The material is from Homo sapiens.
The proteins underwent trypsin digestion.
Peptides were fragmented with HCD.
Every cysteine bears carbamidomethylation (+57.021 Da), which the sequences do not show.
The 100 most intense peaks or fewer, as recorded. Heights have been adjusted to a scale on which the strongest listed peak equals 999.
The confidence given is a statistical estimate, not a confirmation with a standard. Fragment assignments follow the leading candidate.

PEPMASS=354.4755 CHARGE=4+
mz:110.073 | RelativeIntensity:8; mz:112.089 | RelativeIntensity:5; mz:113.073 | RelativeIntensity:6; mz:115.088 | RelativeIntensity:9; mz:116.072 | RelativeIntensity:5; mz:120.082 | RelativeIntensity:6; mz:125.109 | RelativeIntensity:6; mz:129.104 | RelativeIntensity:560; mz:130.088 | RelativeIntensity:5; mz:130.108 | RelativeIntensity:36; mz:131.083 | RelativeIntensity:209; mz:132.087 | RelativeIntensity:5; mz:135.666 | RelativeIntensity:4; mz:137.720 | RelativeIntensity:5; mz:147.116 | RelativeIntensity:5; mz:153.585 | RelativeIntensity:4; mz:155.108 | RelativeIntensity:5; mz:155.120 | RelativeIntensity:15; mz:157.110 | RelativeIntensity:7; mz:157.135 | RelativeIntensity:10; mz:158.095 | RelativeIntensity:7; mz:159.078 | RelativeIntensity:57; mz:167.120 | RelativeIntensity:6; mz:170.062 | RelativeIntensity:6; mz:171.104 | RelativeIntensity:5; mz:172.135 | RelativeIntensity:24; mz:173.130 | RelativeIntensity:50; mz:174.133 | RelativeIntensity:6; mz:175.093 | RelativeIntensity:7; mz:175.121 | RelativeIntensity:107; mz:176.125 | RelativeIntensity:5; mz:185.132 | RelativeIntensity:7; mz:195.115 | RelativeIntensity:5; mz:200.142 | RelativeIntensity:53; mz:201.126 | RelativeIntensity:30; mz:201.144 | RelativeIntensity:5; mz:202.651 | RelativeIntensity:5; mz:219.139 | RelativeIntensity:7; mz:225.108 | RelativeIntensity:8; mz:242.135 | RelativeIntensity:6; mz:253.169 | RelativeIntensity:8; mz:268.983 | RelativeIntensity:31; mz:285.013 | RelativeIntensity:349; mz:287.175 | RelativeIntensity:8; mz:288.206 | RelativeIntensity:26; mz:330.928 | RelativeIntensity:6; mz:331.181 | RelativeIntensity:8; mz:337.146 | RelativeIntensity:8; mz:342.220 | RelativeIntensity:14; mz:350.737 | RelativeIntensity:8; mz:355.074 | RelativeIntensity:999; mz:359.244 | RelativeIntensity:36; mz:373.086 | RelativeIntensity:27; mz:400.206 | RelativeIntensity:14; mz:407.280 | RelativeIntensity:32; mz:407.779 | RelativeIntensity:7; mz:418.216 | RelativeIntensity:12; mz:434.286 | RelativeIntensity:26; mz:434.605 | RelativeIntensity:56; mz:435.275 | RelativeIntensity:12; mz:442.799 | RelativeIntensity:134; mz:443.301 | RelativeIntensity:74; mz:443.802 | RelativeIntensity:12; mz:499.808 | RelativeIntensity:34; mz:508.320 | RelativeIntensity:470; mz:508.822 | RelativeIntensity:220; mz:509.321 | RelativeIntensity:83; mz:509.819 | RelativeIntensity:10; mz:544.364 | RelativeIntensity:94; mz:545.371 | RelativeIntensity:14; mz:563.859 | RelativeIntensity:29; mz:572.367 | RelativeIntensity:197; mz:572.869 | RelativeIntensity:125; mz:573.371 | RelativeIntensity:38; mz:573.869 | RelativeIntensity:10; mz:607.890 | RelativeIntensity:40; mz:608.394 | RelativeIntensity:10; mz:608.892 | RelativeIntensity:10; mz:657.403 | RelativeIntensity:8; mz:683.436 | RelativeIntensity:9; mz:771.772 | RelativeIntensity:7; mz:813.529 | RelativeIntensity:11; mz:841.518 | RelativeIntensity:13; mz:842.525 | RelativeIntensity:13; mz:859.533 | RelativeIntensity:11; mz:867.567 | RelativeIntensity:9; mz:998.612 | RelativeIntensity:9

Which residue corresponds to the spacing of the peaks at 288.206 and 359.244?
Observed difference: 71.038. Matching residue: alanine (A). Residue mass: 71.037.

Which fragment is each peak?
508.320 → y9²⁺
508.822 → y9²⁺ M+1
131.083 → int. SA-CO
572.367 → y10²⁺
442.799 → y8²⁺
572.869 → y10²⁺ M+1
175.121 → y1
544.364 → y5
509.321 → y9²⁺ M+2
443.301 → y8²⁺ M+1
159.078 → int. SA
434.605 → y12³⁺
200.142 → int. AK
173.130 → a2
607.890 → y11²⁺
573.371 → y10²⁺ M+2
359.244 → y3
499.808 → y9-NH3²⁺
407.280 → y7²⁺
201.126 → b2
563.859 → y10-NH3²⁺
434.286 → y8-NH3²⁺
288.206 → y2
545.371 → y5 M+1
342.220 → y3-NH3
418.216 → int. SAKM
443.802 → y8²⁺ M+2
608.394 → y11²⁺ M+1
608.892 → y11²⁺ M+2
157.135 → int. AL-CO
573.869 → y10²⁺ M+3
509.819 → y9²⁺ M+3
998.612 → y9-NH3
683.436 → y6-NH3
867.567 → y8-NH3
331.181 → int. AKM
287.175 → int. SAK
350.737 → y6²⁺
407.779 → y7²⁺ M+1
157.110 → y1-H2O
158.095 → y1-NH3
185.132 → int. AL
174.133 → a2 M+1
201.144 → int. AK M+1
112.089 → Imm-R-NH3
176.125 → y1 M+1
132.087 → int. SA-CO M+1

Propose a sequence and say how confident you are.
LSAKMALRGKALR [99%]

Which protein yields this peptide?
Phospholipid transfer protein (PLTP, P55058), residues 373 to 385.

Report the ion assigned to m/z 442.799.
m/z 442.799, ion y8²⁺, the last 8 residues (ALRGKALR), charge 2+.

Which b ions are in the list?
b2.